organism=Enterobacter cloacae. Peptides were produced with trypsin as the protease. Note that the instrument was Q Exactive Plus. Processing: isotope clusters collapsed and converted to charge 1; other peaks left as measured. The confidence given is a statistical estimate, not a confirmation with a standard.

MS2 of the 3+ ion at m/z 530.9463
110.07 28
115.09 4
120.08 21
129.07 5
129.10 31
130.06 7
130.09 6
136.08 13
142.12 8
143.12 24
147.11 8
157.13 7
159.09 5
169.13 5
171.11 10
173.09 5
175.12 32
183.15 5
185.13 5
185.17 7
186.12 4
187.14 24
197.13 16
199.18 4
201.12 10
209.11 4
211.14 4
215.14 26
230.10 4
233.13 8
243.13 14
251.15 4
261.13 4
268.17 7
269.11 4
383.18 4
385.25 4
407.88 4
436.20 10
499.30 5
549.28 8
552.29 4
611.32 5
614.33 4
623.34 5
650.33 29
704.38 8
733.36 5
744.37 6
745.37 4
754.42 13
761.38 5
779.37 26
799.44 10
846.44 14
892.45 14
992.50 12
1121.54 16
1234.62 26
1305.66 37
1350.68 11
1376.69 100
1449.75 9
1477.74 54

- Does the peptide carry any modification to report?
  No, none to report.

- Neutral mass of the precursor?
  Using (m/z − 1.00728) × 3, the mass is 1589.817 Da.

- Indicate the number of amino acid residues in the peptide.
  Residue count: 14.

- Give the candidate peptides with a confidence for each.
  1. LTAALEEAANEFRR, probability 99%

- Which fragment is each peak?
  175.12 = y1, 992.50 = y8, 1121.54 = y9, 1234.62 = y10, 1305.66 = y11, 1376.69 = y12, 1477.74 = y13, 215.14 = b2, 197.13 = b2-H2O, 268.17 = b3-H2O, 187.14 = a2, 157.13 = AL-CO internal, 173.09 = TA internal, 185.13 = AL internal, 243.13 = LE internal, 120.08 = imm(F)

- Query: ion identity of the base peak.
  That's y12 at m/z 1376.69, in other words the last 12 residues (AALEEAANEFRR), charge 1+.

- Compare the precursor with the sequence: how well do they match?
  Expected m/z 530.9460; deviation +0.6 ppm.

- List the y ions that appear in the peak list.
  y1, y8, y9, y10, y11, y12 and y13.

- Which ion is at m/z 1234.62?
  m/z 1234.62 is due to y10, that is, the last 10 residues (LEEAANEFRR), charge 1+.